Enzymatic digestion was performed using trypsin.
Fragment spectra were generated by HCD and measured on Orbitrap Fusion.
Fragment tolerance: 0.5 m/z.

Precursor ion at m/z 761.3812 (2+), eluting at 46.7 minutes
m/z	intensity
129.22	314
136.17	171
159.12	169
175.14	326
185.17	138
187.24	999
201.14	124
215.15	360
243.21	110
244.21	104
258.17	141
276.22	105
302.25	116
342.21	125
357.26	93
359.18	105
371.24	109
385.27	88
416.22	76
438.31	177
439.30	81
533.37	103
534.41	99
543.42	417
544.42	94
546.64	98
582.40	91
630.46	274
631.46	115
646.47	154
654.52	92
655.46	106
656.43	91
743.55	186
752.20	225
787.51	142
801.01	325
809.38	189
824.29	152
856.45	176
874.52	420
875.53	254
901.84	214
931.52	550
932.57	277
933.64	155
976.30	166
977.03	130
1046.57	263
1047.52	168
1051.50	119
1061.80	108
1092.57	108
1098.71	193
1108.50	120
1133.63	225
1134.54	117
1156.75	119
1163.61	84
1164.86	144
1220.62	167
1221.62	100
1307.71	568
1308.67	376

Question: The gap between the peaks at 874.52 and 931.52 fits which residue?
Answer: The peaks are 57.00 apart, matching glycine (G) with residue mass 57.02.

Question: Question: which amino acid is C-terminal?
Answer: R (arginine).

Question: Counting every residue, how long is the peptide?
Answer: Length: 15 residues.

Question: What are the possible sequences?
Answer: TISSSDGPFSPSALR (prob. 99%)

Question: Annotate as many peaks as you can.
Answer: y1 175.14; a2 187.24; b2 215.15; b3 302.25; y3-NH3 342.21; y3 359.18; b4-H2O 371.24; y5 543.42; y5 M+1 544.42; y6 630.46; y6 M+1 631.46; y13(2+) 654.52; y8 874.52; y8 M+1 875.53; y9 931.52; y9 M+1 932.57; y10 1046.57; y10 M+1 1047.52; y11 1133.63; y11 M+1 1134.54; b12 1163.61; y12 1220.62; y12 M+1 1221.62; y13 1307.71; y13 M+1 1308.67

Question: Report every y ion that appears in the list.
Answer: y1, y3, y5, y6, y8, y9, y10, y11, y12 and y13.

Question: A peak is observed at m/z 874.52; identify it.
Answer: The ion at m/z 874.52 is y8, corresponding to the last 8 residues (PFSPSALR), charge 1+.

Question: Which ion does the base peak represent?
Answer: It is a2 at m/z 187.24: the first 2 residues (TI), charge 1+, minus CO.

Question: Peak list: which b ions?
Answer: b2, b3 and b12.